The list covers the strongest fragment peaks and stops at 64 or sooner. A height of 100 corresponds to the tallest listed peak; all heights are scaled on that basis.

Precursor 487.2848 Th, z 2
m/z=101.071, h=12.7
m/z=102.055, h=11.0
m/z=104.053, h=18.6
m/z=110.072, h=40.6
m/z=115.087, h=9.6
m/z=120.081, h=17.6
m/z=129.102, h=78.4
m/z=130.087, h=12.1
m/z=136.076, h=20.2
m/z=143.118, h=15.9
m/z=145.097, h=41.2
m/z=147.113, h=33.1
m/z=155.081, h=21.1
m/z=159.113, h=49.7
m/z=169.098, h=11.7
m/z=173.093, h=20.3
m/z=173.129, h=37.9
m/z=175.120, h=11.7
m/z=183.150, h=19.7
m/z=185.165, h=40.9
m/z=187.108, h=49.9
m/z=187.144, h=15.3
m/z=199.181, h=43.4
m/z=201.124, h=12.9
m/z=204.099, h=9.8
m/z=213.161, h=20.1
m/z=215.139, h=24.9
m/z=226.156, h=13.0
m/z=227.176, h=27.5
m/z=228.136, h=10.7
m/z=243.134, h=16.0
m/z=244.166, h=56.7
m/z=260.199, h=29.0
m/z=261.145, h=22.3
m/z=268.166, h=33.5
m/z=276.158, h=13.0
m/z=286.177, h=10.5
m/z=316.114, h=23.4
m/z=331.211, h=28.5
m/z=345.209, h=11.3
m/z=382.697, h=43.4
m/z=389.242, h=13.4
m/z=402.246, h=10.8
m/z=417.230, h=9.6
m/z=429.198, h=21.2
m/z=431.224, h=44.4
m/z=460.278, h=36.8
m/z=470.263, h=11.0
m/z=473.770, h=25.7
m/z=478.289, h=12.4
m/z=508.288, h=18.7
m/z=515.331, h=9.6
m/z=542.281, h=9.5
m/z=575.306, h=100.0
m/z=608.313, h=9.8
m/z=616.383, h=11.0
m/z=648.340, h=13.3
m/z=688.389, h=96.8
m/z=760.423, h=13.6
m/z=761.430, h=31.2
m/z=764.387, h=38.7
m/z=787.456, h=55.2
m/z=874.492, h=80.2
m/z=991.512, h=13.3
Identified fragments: y1 147.113, y2 260.199, y3 389.242, y4 460.278, y5 575.306, y6 688.389, y7 787.456, y8 874.492, b2 187.108, b3 286.177, y1-H2O 129.102, y1-NH3 130.087, b2-H2O 169.098, b3-H2O 268.166, a2 159.113, internal-N[Deamidated]AE 316.114, internal-LN[Deamidated]AE 429.198, immonium E 102.055
Assignment: VSVLN[Deamidated]AEIK, 99%
Modifications: deamidation on N5 | Mass error: +6.0 ppm | Intensity explained: 43% | Protein match: S-layer protein (slp, Q6M088) | Location: 468-476 | Observed mass: 972.555 Da | Order not shown by the fragments: none

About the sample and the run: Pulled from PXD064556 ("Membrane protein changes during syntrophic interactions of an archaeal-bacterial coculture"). The study covers Nitratidesulfovibrio vulgaris str. Hildenborough and Methanococcus maripaludis S2. Conditions of this sample: treatment: monoculture; material: whole cells; medium: CCMA medium, anaerobic, 37 °C; time: stationary phase. Digestion enzyme: trypsin. Acquisition: HCD on Orbitrap Exploris 480.